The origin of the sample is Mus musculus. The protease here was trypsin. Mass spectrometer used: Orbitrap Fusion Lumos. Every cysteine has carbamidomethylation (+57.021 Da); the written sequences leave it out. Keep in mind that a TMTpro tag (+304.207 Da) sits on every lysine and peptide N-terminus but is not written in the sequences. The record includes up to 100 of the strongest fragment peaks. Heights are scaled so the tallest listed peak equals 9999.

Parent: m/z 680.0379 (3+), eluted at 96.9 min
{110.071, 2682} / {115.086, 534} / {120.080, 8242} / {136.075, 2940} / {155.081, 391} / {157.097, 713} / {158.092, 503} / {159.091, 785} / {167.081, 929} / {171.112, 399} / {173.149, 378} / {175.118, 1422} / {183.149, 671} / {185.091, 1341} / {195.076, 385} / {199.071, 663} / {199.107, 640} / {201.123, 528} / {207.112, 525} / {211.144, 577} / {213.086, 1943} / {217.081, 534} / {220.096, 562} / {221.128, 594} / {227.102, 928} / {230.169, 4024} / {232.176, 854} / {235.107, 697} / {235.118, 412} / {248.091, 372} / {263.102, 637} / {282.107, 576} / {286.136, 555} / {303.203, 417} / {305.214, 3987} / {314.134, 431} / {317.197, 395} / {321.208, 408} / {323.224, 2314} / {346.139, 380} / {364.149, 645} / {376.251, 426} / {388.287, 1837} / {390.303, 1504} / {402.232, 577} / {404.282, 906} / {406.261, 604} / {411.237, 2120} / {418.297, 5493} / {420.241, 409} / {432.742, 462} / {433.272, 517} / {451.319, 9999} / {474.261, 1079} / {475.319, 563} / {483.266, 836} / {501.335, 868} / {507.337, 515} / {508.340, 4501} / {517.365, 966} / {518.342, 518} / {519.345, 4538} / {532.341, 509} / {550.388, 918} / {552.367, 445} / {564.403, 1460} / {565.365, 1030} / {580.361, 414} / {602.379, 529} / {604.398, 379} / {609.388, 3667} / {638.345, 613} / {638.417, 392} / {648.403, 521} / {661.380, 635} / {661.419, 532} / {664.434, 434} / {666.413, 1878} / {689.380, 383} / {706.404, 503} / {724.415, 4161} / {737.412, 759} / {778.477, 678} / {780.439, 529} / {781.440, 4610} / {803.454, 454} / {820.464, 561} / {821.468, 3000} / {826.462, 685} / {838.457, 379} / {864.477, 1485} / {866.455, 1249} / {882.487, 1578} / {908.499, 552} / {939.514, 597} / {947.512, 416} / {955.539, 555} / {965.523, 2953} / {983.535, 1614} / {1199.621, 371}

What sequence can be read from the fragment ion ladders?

The precursor sits at m/z 680.0379 with charge 3+, so the neutral mass is 2037.092 Da.

y-ion series, C-terminus onward, starting at 19.018 (water plus a proton):
y1 451.319: +432.301 = K(+304.21)
y2 508.340: +57.021 = G
y3 609.388: +101.048 = T
y4 724.415: +115.027 = possibly D
y5 821.468: +97.053 = P
y6 908.499: +87.031 = S
From the last y ion to the intact peptide (MH+): 1129.60 = a gap, left open

b-ion ladder, read starting at the N-terminus, from a single proton (1.007):
b1 418.297: +417.290 = L/I with the terminal +304.21
b2 519.345: +101.048 = T
b3 666.413: +147.068 = F
b4 781.440: +115.027 = D
b5 882.487: +101.047 = T
b6 983.535: +101.048 = T

Joining the ladders at b 983.535 and y 908.499: 147.07 = F

Reading, N- to C-terminus: LTFDTTFSP{115.027}TGK (unresolved stretches are given as masses). L stands for leucine or isoleucine, which have the same mass.

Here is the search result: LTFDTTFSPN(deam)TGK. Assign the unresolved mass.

115.027 = N(deam) (calculated 115.027)
Whole peptide: calculated 2037.092 Da, measured 2037.092.

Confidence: almost certain, 99%
Identified fragments: 120.080 is imm. F, 157.097 is internal-SP-CO, 167.081 is internal-SP-H2O, 185.091 is internal-SP, 199.071 is internal-DT-H2O, 207.112 is internal-FS-CO, 213.086 is internal-PN(deam), 217.081 is internal-DT, 235.107 is internal-FS, 263.102 is internal-FD, 305.214 is whole tag, 314.134 is internal-PN(deam)T, 346.139 is internal-TFD-H2O, 364.149 is internal-TFD, 390.303 is a1, 402.232 is y5-H2O++, 411.237 is y5++, 418.297 is b1, 451.319 is y1, 501.335 is b2-H2O, 508.340 is y2, 519.345 is b2, 609.388 is y3, 638.417 is a3, 648.403 is b3-H2O, 666.413 is b3, 706.404 is y4-H2O, 724.415 is y4, 781.440 is b4, 803.454 is y5-H2O, 821.468 is y5, 864.477 is b5-H2O, 882.487 is b5, 908.499 is y6, 955.539 is a6, 965.523 is b6-H2O, 983.535 is b6, 1199.621 is b8-H2O